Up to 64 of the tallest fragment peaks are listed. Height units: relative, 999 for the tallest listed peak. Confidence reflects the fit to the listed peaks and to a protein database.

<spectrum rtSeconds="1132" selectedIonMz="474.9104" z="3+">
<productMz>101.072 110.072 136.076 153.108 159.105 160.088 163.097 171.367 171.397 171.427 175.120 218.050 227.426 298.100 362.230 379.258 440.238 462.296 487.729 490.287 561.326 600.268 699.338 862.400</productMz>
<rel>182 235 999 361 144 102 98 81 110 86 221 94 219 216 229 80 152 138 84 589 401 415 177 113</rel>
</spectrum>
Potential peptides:
1. (itraq8)-GQAYVC(cam)HQR, 0.99
Modifications: an iTRAQ 8-plex tag on the N-terminus and carbamidomethylation on C6
Formula: C53[13C]7H95N20[15N]O17S
Precursor error: -3.3 ppm
Explained intensity: 70%
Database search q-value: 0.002
Measured neutral mass: 1421.709 Da
Annotation:
m/z 101.07: immonium Q
m/z 110.07: immonium H
m/z 136.08: immonium Y
m/z 175.12: y(1)
m/z 362.23: b(1)
m/z 440.24: y(3)
m/z 462.30: a(2)
m/z 490.29: b(2)
m/z 561.33: b(3)
m/z 600.27: y(4)
m/z 699.34: y(5)
m/z 862.40: y(6)

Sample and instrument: The biological source of the sample is Capra hircus. Experimental condition: strain: Anhui white goat; material: ovary; itraq mix: prepubertal and pubertal ovaries. The proteins were cleaved with trypsin. The measurements were made on Q Exactive HF.